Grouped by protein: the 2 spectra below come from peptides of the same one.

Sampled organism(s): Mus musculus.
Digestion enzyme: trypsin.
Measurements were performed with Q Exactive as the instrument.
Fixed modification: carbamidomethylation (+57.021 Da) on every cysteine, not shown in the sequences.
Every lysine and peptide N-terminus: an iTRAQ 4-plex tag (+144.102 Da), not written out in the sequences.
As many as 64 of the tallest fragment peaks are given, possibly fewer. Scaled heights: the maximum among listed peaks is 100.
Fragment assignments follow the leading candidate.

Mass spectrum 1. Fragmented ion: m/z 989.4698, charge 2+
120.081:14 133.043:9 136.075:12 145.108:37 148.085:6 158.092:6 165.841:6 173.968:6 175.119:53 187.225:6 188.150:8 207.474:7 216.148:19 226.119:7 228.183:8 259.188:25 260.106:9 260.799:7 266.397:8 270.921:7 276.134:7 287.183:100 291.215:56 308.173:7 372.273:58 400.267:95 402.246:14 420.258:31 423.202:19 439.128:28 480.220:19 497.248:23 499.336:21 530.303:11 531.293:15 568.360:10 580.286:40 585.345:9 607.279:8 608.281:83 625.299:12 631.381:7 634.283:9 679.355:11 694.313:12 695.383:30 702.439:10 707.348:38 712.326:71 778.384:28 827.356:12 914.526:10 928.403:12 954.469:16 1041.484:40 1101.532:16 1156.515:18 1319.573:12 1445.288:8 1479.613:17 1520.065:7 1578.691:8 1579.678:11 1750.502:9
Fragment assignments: 120.081 [imm F]; 133.043 [imm C(cam)]; 136.075 [imm Y]; 145.108 [whole tag]; 158.092 [y1-NH3]; 175.119 [y1]; 188.150 [a1]; 216.148 [b1]; 259.188 [a2]; 260.106 [VC internal]; 287.183 [b2]; 372.273 [a3]; 400.267 [b3]; 439.128 [CYD internal]; 499.336 [b4]; 607.279 [y5-H2O]; 625.299 [y5]; 694.313 [y6-H2O]; 712.326 [y6]; 827.356 [y7]; 928.403 [y8]; 1041.484 [y9]; 1156.515 [y10]; 1319.573 [y11]; 1479.613 [y12]; 1578.691 [y13]
Best candidate: AAIVCYDLTDSSSFER (confidence 99%)

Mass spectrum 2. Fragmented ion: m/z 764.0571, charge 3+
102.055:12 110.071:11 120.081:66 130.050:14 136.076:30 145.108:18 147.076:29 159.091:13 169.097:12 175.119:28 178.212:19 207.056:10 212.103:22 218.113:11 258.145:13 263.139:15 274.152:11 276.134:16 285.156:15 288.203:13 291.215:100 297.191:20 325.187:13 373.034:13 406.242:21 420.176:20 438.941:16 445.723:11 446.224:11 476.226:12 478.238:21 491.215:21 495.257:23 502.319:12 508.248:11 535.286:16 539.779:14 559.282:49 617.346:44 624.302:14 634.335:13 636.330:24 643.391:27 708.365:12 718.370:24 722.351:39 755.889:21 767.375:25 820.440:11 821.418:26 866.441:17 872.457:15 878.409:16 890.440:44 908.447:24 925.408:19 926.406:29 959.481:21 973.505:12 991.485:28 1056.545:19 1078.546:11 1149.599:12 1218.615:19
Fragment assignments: 102.055 [imm E]; 120.081 [imm F]; 136.076 [imm Y]; 145.108 [whole tag]; 258.145 [SVA internal]; 291.215 [y1]; 406.242 [y2]; 535.286 [y3]; 559.282 [b4]; 636.330 [y4]; 722.351 [b5]; 767.375 [y5]; 821.418 [b6]; 866.441 [y6]; 890.440 [b7-H2O]; 908.447 [b7]; 1078.546 [b9]; 1149.599 [b10]
Best candidate: VAEDYVSVAAFQVMTEDK (confidence 99%)

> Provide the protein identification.
Ras-related protein Rab-24 (Rab24, P35290).

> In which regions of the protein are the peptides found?
AAIVCYDLTDSSSFER (83-98), VAEDYVSVAAFQVMTEDK (168-185).

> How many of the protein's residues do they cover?
They cover 34 of 203 residues (17%).